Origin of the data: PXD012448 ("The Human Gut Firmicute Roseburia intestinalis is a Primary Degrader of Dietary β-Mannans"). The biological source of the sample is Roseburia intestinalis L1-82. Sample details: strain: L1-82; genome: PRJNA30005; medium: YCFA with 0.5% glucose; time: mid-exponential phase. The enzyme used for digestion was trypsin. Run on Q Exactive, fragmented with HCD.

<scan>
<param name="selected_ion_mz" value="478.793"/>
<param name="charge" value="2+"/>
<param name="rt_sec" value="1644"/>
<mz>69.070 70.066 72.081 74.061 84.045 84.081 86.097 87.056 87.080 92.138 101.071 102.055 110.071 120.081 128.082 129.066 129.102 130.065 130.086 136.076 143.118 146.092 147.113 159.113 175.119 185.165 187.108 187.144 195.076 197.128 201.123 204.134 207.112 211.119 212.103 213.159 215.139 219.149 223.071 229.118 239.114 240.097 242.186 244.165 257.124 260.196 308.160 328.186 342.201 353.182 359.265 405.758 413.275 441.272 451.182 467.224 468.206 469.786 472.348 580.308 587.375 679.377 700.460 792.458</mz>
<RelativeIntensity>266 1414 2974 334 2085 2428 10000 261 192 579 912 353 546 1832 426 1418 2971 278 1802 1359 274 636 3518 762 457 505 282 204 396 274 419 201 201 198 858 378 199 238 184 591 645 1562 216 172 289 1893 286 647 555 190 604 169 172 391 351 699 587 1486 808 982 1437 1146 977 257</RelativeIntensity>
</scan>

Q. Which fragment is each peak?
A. y1 = 147.113, y2 = 260.196, y3 = 359.265, y4 = 472.348, y5 = 587.375, y6 = 700.460, b2 = 257.124, y1-H2O = 129.102, y1-NH3 = 130.086, y2-H2O = 242.186, y7-H2O 2+ = 405.758, b2-H2O = 239.114, b2-NH3 = 240.097, b3-NH3 = 353.182, b4-H2O = 467.224, b4-NH3 = 468.206, b5-H2O = 580.308, b6-H2O = 679.377, b7-H2O = 792.458, a1 = 101.071, precursor-H2O 2+ = 469.786, internal LV-CO = 185.165, internal ID-CO = 201.123, internal LV = 213.159, internal ID = 229.118, internal DLV = 328.186, internal IDL = 342.201, internal IDLV = 441.272, Imm-V = 72.081, Imm-Q-NH3 = 84.045, Imm-K-NH3 = 84.081, Imm-L/I = 86.097

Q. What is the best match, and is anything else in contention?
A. QQIDLVIK 99%

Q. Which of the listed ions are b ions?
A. b2.

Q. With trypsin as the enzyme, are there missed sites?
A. None were missed.

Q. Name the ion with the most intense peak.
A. Assignment for m/z 86.097: Imm-L/I, i.e. the immonium ion of leucine or isoleucine.

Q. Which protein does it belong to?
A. HPr kinase/phosphorylase (hprK, C7G5E5), residues 225 to 232.